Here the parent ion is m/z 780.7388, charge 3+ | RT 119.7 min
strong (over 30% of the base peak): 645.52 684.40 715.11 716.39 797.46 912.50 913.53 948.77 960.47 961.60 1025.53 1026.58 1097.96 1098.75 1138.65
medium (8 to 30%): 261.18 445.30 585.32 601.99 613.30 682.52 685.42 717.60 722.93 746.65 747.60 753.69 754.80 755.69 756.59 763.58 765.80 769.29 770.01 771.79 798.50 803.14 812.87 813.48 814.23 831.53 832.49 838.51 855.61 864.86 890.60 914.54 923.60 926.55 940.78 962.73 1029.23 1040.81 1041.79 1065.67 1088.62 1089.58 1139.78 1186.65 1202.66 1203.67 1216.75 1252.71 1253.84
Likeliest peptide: M[+15.9949]E[-18.0106]LQLAIDLLNKEDAAELANK
Estimated probability: 0.50
Alternative assignments: M[+15.9949]ELQLAID[-18.0106]LLNKEDAAELANK (prob. 0.35)
Localization is not certain.
Source protein: 3-hexulose-6-phosphate synthase (SAV0570, Q99W39)
Location: 1-21
Taxon: Staphylococcus aureus
Observed mass: 2339.195 Da
Ions assigned, assuming the first:
261.18 → y2
445.30 → y4
585.32 → a5
601.99 → y11^2+
613.30 → b5
645.52 → y6
684.40 → b6
685.42 → b6 isotope
715.11 → y13^2+
716.39 → y7
746.65 → b13-H2O^2+
755.69 → b13^2+
763.58 → y14-H2O^2+
797.46 → b7
798.50 → b7 isotope
812.87 → b14^2+
831.53 → y8
832.49 → y8 isotope
855.61 → y16-H2O^2+
912.50 → b8
913.53 → b8 isotope
948.77 → b17^2+
960.47 → y9
961.60 → y9 isotope
1025.53 → b9
1026.58 → b9 isotope
1040.81 → b19^2+
1041.79 → y19^2+
1088.62 → y10
1089.58 → y10 isotope
1097.96 → b20^2+
1138.65 → b10
1139.78 → b10 isotope
1202.66 → y11
1203.67 → y11 isotope
1252.71 → b11
1253.84 → b11 isotope

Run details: Sample species: Staphylococcus aureus subsp. aureus str. Newman. Recorded for this sample: strain: Newman; material: cells; medium: chemically defined medium without methionine; treatment: methionine addition after methionine deprivation; dose: 10 mM methionine; time: 60 min after methionine addition; method: Orbitrap Elite, label-free. Protein digestion was performed with trypsin. Dissociation method: CID. Fragment m/z values are accurate only to about 0.5.